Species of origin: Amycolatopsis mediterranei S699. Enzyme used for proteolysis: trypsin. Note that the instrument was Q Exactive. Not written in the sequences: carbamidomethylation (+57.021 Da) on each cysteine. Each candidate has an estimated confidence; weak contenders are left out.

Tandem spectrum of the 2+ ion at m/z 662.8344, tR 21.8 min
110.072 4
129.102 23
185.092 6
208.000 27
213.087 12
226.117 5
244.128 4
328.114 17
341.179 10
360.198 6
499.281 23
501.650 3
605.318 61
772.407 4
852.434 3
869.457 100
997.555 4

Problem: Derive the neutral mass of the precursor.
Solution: The calculation (m/z − 1.00728) × 2 returns 1323.654 Da.

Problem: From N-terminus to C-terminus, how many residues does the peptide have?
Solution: Number of residues: 12.

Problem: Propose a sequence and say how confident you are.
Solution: {"DPDKPNQAVANR": 0.99}

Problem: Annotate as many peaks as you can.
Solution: {"y_3": 360.198, "y_7": 772.407, "y_8": 869.457, "y_9": 997.555, "y_9++": 499.281, "y_11++": 605.318, "b_2": 213.087, "b_3": 328.114, "y_8-NH3": 852.434, "a_2": 185.092, "int. DK": 244.128, "int. PDK": 341.179}

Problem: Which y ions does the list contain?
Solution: y3, y7, y8, y9 and y11.